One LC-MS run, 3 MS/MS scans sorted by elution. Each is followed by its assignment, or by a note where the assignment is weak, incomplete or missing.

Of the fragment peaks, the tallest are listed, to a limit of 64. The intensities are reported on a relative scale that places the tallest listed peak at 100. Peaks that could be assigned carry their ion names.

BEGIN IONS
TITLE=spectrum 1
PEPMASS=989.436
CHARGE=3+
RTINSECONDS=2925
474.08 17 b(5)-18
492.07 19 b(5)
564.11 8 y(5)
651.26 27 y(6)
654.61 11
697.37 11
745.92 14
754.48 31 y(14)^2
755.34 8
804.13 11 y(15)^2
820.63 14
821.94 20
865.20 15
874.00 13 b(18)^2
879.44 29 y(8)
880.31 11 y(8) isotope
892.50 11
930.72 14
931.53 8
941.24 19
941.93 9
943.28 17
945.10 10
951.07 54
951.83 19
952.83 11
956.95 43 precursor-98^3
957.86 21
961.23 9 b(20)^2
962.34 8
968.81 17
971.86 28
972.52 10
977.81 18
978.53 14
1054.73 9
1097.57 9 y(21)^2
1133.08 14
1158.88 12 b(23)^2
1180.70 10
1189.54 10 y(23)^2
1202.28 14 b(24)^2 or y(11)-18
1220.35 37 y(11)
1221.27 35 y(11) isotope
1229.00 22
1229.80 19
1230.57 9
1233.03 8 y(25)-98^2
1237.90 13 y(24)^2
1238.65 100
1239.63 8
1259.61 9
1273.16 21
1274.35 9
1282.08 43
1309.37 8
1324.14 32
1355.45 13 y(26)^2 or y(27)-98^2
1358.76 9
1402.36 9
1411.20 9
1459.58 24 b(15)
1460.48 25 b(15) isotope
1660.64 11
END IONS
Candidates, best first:
- ASVFSPPSSQDSGLVSLSSSS[Phospho]PMSNESSK - moderate
- ASVFSPPSSQDSGLVSLSSS[Phospho]SPMSNESSK - very low
The peaks do not settle the modification site.
Organism: Mus musculus

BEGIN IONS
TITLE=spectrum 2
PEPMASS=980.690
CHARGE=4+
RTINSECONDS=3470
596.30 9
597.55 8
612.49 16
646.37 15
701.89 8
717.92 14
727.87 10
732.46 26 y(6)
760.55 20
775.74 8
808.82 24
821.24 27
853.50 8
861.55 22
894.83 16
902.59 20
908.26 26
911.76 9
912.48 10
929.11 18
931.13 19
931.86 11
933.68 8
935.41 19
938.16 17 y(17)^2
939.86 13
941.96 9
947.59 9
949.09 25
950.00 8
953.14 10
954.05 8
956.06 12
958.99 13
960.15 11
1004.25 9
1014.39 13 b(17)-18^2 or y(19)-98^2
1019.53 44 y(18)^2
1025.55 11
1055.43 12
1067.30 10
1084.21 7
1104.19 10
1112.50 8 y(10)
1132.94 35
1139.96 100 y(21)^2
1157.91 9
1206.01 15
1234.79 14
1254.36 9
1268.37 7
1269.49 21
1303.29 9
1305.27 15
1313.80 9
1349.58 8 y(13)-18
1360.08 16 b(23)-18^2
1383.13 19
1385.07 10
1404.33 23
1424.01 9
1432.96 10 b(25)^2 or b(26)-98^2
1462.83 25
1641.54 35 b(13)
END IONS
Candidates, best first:
- TFQQIQEEEDDDYPGSYS[Phospho]PQDPSAGPLLTEELIK - low
- TFQQIQEEEDDDYPGSYSPQDPS[Phospho]AGPLLTEELIK - very low
- TFQQIQEEEDDDYPGSY[Phospho]SPQDPSAGPLLTEELIK - very low
The peaks do not settle the modification site.
Organism: Mus musculus

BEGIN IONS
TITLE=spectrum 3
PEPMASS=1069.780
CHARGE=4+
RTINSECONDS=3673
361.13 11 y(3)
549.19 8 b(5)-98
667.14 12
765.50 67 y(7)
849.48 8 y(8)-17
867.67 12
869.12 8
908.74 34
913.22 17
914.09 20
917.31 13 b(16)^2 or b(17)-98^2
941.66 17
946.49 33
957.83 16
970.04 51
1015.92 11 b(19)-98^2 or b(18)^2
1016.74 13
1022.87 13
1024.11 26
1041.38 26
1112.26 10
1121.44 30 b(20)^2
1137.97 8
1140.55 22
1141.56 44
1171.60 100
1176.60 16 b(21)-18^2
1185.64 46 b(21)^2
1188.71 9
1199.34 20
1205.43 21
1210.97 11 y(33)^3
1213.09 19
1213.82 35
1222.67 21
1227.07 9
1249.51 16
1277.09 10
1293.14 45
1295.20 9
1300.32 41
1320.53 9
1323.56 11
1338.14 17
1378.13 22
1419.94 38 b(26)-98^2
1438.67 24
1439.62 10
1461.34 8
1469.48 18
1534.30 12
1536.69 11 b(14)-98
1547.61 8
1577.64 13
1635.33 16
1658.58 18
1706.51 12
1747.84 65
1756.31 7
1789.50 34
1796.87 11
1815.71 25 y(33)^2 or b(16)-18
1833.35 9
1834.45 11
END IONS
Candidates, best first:
- SQS[Phospho]PS[Phospho]PPPLPEDLEKAPVVLQPEQIVSEEETPPPLLTK - low
- S[Phospho]QS[Phospho]PSPPPLPEDLEKAPVVLQPEQIVSEEETPPPLLTK - very low
- S[Phospho]QSPS[Phospho]PPPLPEDLEKAPVVLQPEQIVSEEETPPPLLTK - very low
The peaks do not settle the modification site.
Organism: Mus musculus

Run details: In terms of species, the sample is from Mus musculus. Part of a tissue atlas of mouse protein expression and phosphorylation across nine tissues. These runs hold brain protein expression profiled by GeLC-MS, with 12 gel slices, and testis phosphoproteome profiled by SCX fractionation and IMAC enrichment, with 12 fractions each injected twice. Conditions of this sample: run type: fraction series; material: testis; extract: phosphopeptides, SCX-IMAC enrichment; fraction: 3. Digestion was done with trypsin. Instrument = LTQ Orbitrap; fragmentation = CID. Fragment m/z values are accurate only to about 0.5.